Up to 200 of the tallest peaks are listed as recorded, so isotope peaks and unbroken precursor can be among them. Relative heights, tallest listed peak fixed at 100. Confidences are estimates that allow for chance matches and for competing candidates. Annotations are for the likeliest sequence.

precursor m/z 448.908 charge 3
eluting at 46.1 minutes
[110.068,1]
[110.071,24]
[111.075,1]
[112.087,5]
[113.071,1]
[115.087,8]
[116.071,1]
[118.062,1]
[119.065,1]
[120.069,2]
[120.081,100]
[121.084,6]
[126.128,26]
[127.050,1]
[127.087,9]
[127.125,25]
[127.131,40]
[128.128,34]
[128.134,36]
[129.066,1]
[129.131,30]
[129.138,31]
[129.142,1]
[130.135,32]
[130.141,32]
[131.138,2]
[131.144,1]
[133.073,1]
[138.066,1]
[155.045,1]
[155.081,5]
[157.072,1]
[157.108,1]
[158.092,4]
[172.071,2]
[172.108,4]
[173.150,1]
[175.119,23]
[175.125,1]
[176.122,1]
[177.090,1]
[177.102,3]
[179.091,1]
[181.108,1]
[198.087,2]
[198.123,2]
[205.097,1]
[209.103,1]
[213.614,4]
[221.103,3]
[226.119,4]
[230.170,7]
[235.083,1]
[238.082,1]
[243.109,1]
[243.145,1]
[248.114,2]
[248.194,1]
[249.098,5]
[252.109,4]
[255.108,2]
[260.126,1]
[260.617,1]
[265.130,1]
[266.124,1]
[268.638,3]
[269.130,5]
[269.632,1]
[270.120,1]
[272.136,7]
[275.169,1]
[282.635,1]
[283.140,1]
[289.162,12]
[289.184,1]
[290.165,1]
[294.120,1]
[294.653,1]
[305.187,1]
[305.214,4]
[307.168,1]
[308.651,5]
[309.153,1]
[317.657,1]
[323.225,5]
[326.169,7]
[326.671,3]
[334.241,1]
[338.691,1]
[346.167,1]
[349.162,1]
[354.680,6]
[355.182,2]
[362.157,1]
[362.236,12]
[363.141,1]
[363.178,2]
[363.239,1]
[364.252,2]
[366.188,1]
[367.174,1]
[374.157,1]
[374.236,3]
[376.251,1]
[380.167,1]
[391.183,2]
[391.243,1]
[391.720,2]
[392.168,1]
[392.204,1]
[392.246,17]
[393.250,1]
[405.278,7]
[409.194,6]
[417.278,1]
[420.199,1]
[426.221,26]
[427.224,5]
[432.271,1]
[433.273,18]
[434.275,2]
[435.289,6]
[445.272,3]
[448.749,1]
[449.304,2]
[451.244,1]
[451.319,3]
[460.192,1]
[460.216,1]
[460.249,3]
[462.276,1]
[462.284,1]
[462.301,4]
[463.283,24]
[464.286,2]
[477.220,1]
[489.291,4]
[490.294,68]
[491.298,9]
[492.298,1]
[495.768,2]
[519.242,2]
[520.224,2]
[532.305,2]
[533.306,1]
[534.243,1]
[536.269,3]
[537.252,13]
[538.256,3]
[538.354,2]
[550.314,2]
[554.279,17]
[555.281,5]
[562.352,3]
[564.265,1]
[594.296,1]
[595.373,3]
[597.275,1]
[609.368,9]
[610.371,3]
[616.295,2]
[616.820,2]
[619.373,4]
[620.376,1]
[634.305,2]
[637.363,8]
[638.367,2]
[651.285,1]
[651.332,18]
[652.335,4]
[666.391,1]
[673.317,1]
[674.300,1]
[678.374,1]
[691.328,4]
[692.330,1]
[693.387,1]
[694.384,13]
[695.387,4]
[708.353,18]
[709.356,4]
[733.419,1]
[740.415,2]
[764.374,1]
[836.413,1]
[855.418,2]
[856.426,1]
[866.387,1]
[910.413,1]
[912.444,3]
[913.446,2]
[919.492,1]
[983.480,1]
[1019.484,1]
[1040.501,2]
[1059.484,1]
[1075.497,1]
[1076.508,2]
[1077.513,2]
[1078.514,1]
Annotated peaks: 175.12 is y1 +R | 289.16 is y2 +N | 426.22 is y3 +H | 213.61 is y3^2 | 554.28 is y4 +Q | 651.33 is y5 +P | 326.17 is y5^2 | 708.35 is y6 +G | 354.68 is y6^2 | 855.42 is y7 +F | 912.44 is y8 +G | 983.48 is y9 +A | 362.24 is b1 +(+304.21)-G | 433.27 is b2 +A | 490.29 is b3 +G | 637.36 is b4 +F | 694.38 is b5 +G | 919.49 is b7 +PQ | 157.11 is y1-H2O | 158.09 is y1-NH3 | 272.14 is y2-NH3 | 409.19 is y3-NH3 | 536.27 is y4-H2O | 537.25 is y4-NH3 | 269.13 is y4-NH3^2 | 634.31 is y5-NH3 | 317.66 is y5-NH3^2 | 691.33 is y6-NH3 | 346.17 is y6-NH3^2 | 334.24 is a1 | 405.28 is a2 | 462.30 is a3 | 609.37 is a4 | 666.39 is a5 | 127.09 is internal-GP-CO | 129.07 is internal-AG | 155.08 is internal-GP | 177.10 is internal-GF-CO | 198.12 is internal-PQ-CO | 205.10 is internal-GF | 226.12 is internal-PQ | 252.11 is internal-HN | 266.12 is internal-QH | 283.14 is internal-GPQ | 363.18 is internal-PQH | 380.17 is internal-QHN | 420.20 is internal-GPQH | 477.22 is internal-PQHN | 110.07 is immonium H | 112.09 is immonium R-NH3 | 120.08 is immonium F | 305.21 is intact tag | 126.13 is reporter ion | 127.13 is reporter ion | 127.13 is reporter ion | 128.13 is reporter ion | 128.13 is reporter ion | 129.13 is reporter ion | 129.14 is reporter ion | 129.14 is reporter ion | 130.14 is reporter ion | 130.14 is reporter ion | 131.14 is reporter ion | 131.14 is reporter ion | 111.08 is immonium H+i | 121.08 is immonium F+i | 176.12 is y1+i | 269.63 is y4-NH3^2+i | 290.17 is y2+i | 326.67 is y5^2+i | 355.18 is y6^2+i | 363.24 is b1+i | 427.22 is y3+i | 434.28 is b2+i | 491.30 is b3+i | 492.30 is b3+2i | 538.26 is y4-NH3+i | 555.28 is y4+i | 610.37 is a4+i | 638.37 is b4+i | 652.34 is y5+i | 692.33 is y6-NH3+i | 695.39 is b5+i | 709.36 is y6+i | 856.43 is y7+i | 913.45 is y8+i
Best hit: (+304.21)-GAGFGPQHNR, very high
Modified residues: a TMTpro tag on the N-terminus
Elemental formula: C52[13C]7H90N18[15N]2O16
Explained intensity: 79%
Bond coverage: 9 of 9
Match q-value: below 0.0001
Protein match: OCIA domain-containing protein 2 (OCIAD2, Q56VL3)
Measured neutral mass: 1343.702 Da
Residues the ladder does not order: none

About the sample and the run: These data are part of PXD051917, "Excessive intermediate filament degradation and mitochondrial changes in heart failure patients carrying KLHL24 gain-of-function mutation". Sampled organism(s): Homo sapiens. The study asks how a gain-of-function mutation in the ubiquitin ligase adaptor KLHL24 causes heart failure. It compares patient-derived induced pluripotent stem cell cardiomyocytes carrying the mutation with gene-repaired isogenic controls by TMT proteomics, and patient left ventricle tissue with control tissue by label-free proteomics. The digestion used trypsin. Spectra were recorded on Orbitrap Exploris 480 using HCD fragmentation.